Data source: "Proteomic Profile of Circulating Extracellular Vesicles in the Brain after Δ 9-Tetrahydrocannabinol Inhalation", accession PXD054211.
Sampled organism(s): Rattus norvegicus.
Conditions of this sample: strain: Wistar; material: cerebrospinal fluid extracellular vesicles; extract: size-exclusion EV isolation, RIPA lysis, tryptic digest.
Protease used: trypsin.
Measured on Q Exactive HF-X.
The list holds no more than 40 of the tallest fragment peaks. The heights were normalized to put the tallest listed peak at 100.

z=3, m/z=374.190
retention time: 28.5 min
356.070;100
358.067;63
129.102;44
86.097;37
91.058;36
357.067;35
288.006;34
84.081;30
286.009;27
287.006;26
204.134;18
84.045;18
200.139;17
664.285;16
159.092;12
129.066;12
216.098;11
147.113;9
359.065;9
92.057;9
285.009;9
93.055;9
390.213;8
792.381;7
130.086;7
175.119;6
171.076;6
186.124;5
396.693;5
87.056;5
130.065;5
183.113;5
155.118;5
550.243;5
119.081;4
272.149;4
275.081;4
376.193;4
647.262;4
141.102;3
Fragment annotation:
- y(1), 147.113
- y(2), 204.134
- y(3), 390.213
- y(4), 550.243
- y(5), 664.285
- y(6), 792.381
- y(6)^2, 396.693
- b(2), 216.098
- y(1)-H2O, 129.102
- y(1)-NH3, 130.086
- y(2)-H2O, 186.124
- y(5)-NH3, 647.262
- imm. K-NH3, 84.081
- imm. L/I, 86.097
- imm. N, 87.056
- imm. W, 159.092
Candidate peptides: {"TNIKNC(cam)WGK": "99%"}
Calculated monoisotopic mass: 1119.5495 Da | Backbone bonds with an ion: 7 of 8 | Observed mass: 1119.548 Da | Order not fixed by the main ion series: T1-N2